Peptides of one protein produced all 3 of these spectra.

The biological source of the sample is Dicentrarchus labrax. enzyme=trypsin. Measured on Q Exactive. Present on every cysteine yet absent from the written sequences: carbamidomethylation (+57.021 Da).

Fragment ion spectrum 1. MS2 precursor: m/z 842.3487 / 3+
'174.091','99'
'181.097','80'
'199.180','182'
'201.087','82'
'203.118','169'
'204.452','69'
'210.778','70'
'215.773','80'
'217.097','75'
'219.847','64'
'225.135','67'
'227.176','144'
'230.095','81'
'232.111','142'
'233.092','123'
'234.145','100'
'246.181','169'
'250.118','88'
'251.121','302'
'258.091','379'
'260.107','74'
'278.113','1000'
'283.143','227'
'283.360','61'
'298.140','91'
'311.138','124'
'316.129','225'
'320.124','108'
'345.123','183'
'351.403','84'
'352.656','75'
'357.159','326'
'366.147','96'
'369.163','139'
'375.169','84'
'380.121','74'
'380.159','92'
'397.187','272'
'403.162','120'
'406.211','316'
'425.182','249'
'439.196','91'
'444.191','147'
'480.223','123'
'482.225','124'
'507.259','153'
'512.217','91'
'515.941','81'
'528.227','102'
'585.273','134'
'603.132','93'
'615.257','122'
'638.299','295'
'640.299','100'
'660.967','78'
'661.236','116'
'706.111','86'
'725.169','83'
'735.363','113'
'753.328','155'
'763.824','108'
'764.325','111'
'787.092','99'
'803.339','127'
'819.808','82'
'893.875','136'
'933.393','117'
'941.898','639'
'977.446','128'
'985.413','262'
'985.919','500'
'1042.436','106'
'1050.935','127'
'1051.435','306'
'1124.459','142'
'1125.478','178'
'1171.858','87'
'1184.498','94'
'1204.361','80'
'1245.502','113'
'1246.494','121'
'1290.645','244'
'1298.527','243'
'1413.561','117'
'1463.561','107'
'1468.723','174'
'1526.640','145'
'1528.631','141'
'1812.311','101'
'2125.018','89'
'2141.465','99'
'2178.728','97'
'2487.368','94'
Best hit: GGYFMSPCVLDNCRDDMTCVK
Conf.: near certain, 99%
Not ruled out: none
Annotated peaks: 246.181 is y2, 250.118 is a3, 278.113 is b3, 311.138 is y5-NH3²⁺, 345.123 is internal SPC, 357.159 is internal PCV, 366.147 is internal FMS, 397.187 is a4, 406.211 is y3, 425.182 is b4, 444.191 is internal SPCV, 507.259 is y4, 585.273 is internal PCVLD, 638.299 is y5, 753.328 is y6, 763.824 is y12²⁺, 764.325 is y12²⁺ 13C, 933.393 is y15-NH3²⁺, 941.898 is y15²⁺, 985.413 is y16²⁺, 985.919 is y16²⁺ 13C, 1050.935 is y17²⁺, 1051.435 is y17²⁺ 13C, 1124.459 is y18²⁺, 1298.527 is y10, 1413.561 is y11, 1526.640 is y12

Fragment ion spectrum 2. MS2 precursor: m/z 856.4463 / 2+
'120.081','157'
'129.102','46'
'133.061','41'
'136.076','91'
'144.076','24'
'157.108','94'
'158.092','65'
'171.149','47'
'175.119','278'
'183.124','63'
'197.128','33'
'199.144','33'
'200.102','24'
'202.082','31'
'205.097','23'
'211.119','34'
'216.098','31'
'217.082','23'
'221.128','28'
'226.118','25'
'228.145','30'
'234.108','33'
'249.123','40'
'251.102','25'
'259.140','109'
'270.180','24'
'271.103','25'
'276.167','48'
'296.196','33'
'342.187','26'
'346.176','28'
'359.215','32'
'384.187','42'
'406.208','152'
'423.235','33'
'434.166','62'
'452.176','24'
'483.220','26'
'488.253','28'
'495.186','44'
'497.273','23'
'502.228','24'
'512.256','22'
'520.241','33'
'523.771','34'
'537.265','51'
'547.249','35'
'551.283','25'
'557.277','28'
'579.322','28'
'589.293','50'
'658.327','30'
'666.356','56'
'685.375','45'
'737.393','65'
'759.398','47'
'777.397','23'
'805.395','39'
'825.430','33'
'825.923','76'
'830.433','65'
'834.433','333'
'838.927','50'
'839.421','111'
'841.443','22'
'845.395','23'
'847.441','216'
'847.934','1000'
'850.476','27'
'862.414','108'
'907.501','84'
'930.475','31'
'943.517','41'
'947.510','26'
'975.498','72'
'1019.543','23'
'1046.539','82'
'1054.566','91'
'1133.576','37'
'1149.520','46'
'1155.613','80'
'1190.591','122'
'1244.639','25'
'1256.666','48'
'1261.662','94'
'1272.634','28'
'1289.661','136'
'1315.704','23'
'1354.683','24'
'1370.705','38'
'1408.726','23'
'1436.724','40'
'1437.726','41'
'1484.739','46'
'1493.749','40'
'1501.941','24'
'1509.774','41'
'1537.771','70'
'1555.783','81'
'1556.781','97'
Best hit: RANNTTFGLASGVFTR
Conf.: near certain, 99%
Not ruled out: none
Annotated peaks: 120.081 is F immonium, 157.108 is y1-H2O, 158.092 is y1-NH3, 175.119 is y1, 205.097 is internal FG, 211.119 is b2-NH3, 216.098 is internal NT, 221.128 is internal TF-CO, 228.145 is b2, 249.123 is internal TF, 259.140 is y2-NH3, 276.167 is y2, 342.187 is b3, 406.208 is y3-NH3, 423.235 is y3, 488.253 is b9²⁺, 523.771 is b10²⁺, 557.277 is b5, 579.322 is y5, 658.327 is b6, 666.356 is y6, 737.393 is y7, 777.397 is a7, 805.395 is b7, 845.395 is b8-NH3, 847.441 is parent-H2O²⁺, 847.934 is parent-NH3²⁺, 850.476 is y8, 862.414 is b8, 907.501 is y9, 947.510 is a9, 975.498 is b9, 1046.539 is b10, 1054.566 is y10, 1133.576 is b11, 1155.613 is y11, 1190.591 is b12, 1256.666 is y12, 1261.662 is a13, 1272.634 is b13-NH3, 1289.661 is b13, 1370.705 is y13, 1408.726 is a14, 1436.724 is b14, 1437.726 is b14 13C, 1484.739 is y14, 1509.774 is a15, 1537.771 is b15, 1555.783 is y15, 1556.781 is y15 13C

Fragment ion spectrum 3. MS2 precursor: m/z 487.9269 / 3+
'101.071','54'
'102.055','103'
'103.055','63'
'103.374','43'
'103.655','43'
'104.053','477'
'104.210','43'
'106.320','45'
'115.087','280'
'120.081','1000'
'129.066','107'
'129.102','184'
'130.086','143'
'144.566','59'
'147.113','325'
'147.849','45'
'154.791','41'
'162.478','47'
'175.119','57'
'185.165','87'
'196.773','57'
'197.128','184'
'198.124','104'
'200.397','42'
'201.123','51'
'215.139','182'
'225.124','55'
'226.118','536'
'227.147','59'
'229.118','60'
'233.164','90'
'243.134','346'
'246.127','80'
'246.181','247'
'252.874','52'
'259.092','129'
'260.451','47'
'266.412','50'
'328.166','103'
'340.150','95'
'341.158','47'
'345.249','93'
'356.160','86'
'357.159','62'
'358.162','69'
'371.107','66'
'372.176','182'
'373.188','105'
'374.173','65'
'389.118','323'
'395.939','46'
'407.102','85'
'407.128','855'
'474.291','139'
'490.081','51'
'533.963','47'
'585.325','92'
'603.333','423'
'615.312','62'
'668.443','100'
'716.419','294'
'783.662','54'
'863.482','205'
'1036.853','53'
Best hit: EIMPQFLEEVVK
Conf.: near certain, 99%
Not ruled out: none
Annotated peaks: 101.071 is Q immonium, 102.055 is a1, 104.053 is M immonium, 120.081 is F immonium, 129.102 is y1-H2O, 130.086 is y1-NH3, 147.113 is y1, 198.124 is internal PQ-CO, 201.123 is internal EV-CO, 215.139 is a2, 225.124 is b2-H2O, 226.118 is internal PQ, 229.118 is internal EV, 243.134 is b2, 246.181 is y2, 259.092 is internal EE, 340.150 is internal EEV-H2O, 345.249 is y3, 356.160 is b3-H2O, 357.159 is internal MPQ, 358.162 is internal EEV, 372.176 is internal LEE, 373.188 is internal PQF, 374.173 is b3, 474.291 is y4, 585.325 is y5-H2O, 603.333 is y5, 615.312 is internal PQFLE, 716.419 is y6, 863.482 is y7

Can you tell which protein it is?
Aldehyde dehydrogenase 9 family, member A1a, tandem duplicate 2 (LOC127350611, A0A8P4JYZ5).

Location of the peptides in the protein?
EIMPQFLEEVVK (351-362), GGYFMSPCVLDNCRDDMTCVK (421-441), RANNTTFGLASGVFTR (463-478).

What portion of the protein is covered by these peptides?
49 of 546 residues covered (9%).